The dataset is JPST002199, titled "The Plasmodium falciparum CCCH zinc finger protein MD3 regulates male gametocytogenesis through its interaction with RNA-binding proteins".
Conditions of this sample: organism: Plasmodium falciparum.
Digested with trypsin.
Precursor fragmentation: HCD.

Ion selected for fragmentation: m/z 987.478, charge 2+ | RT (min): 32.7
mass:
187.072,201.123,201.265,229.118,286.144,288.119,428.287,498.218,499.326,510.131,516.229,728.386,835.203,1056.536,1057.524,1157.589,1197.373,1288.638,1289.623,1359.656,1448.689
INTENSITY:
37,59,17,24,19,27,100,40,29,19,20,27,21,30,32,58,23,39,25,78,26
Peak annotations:
428.29 y4
499.33 y5
728.39 y7
1056.54 y11
1157.59 y12
1288.64 y13
1359.66 y14
229.12 b2
286.14 b3
516.23 b5
498.22 b5-H2O
201.12 a2
187.07 int. GE
288.12 int. GET
First choice: DLGETVAMTGDGVNDAPALK, 99%
Chemical formula: C82H136N22O32S; Explained intensity: 78%; Observed mass: 1972.941 Da; Order taken from the database: D1-L2, E4-T5, G10-V13, N14-D15, P17-K20